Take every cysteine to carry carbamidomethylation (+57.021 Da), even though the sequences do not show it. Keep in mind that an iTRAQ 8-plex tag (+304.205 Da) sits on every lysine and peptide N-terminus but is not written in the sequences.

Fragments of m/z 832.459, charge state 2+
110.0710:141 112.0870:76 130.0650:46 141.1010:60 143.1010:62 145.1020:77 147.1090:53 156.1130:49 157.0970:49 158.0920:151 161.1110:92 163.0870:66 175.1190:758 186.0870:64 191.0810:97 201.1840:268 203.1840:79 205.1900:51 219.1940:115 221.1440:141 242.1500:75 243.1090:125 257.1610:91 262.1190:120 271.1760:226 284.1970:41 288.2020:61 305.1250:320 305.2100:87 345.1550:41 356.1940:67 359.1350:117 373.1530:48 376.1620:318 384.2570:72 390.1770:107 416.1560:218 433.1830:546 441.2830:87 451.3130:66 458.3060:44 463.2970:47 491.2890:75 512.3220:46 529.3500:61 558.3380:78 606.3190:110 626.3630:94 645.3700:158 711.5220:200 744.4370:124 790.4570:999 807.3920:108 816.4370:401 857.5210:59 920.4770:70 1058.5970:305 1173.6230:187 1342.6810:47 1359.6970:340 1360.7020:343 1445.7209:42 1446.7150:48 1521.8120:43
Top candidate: WDSNLVSGGGLVR (confidence 0.99)
PTMs: only the fixed ones; Monoisotopic mass: 1662.8996 Da; Protein match: Uncharacterized protein (PHATRDRAFT_49838, B7GC08); Protein's organism: Phaeodactylum tricornutum; Observed mass: 1662.903 Da; Residues whose order the peaks leave open: S3-N4, G8-V12
Fragment matches: y1 (175.1190), y11 (1058.5970), y12 (1173.6230), y7 (645.3700), y1-NH3 (158.0920), y8 (744.4370), b2 (606.3190), b4 (807.3920), y2-NH3 (257.1610), y6 (558.3380), immonium R-NH3 (112.0870), b1 (491.2890), b5 (920.4770), y9 (857.5210), a1 (463.2970)

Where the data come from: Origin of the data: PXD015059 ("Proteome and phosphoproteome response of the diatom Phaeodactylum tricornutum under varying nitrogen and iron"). Sampled organism(s): Phaeodactylum tricornutum. Sample conditions: material: cells. The proteins had been digested by trypsin. The experiment used LTQ Orbitrap Velos as its mass spectrometer.